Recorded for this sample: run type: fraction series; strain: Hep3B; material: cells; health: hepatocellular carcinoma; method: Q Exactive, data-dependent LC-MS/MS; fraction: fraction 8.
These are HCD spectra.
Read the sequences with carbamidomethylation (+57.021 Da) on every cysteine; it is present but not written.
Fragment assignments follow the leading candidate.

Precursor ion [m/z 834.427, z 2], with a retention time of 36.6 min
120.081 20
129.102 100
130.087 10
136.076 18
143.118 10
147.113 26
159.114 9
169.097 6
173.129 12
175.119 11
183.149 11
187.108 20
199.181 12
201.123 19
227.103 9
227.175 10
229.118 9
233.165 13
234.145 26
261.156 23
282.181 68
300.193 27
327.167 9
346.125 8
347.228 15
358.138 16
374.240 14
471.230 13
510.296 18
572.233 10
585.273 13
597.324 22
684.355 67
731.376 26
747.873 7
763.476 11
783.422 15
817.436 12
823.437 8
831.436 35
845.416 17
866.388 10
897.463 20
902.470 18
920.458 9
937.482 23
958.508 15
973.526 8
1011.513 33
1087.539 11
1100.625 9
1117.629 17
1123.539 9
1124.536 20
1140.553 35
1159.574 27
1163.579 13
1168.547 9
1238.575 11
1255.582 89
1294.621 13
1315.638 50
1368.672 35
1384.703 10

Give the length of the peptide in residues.
It contains 15 residues.

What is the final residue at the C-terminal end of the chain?
K, that is, lysine.

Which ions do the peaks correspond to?
147.113 = y1; 234.145 = y2; 347.228 = y3; 510.296 = y4; 597.324 = y5; 684.355 = y6; 783.422 = y7; 897.463 = y8; 1011.513 = y9; 1140.553 = y10; 1255.582 = y11; 1368.672 = y12; 187.108 = b2; 300.193 = b3; 129.102 = y1-H2O; 130.087 = y1-NH3; 1123.539 = y10-NH3; 169.097 = b2-H2O; 282.181 = b3-H2O; 159.114 = a2; 173.129 = SL-CO internal; 199.181 = LL-CO internal; 201.123 = SL internal; 227.175 = LL internal; 229.118 = LD internal; 358.138 = ENN internal; 136.076 = immonium Y

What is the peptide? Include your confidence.
VSLLDENNVSSYLSK (99%)

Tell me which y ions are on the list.
y1, y2, y3, y4, y5, y6, y7, y8, y9, y10, y11 and y12.